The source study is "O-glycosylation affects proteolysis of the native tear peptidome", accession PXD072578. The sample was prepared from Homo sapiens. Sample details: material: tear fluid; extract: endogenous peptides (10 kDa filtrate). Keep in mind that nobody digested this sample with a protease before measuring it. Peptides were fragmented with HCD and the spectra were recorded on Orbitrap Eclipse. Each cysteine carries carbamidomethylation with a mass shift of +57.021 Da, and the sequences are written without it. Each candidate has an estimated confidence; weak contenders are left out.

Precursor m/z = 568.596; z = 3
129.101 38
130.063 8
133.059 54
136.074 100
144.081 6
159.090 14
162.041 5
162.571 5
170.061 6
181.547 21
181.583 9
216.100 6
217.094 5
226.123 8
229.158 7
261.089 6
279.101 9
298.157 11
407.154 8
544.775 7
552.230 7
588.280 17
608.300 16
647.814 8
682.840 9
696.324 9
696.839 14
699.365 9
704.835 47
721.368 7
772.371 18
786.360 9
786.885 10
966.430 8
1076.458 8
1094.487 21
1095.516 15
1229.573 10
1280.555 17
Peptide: KWESGYNTRATNYN (90%)
Explained intensity: 50% | Cleavages seen: 5 of 13 | Organism: Homo sapiens
Assigned peaks: 133.059 -> y_1, 588.280 -> b_5, 966.430 -> b_8, 647.814 -> b_11^2, 704.835 -> b_12^2, 786.360 -> b_13^2, 279.101 -> y_2-NH3, 298.157 -> b_2-NH3, 696.324 -> b_12-NH3^2, 216.100 -> int NT, 136.074 -> immonium Y, 159.090 -> immonium W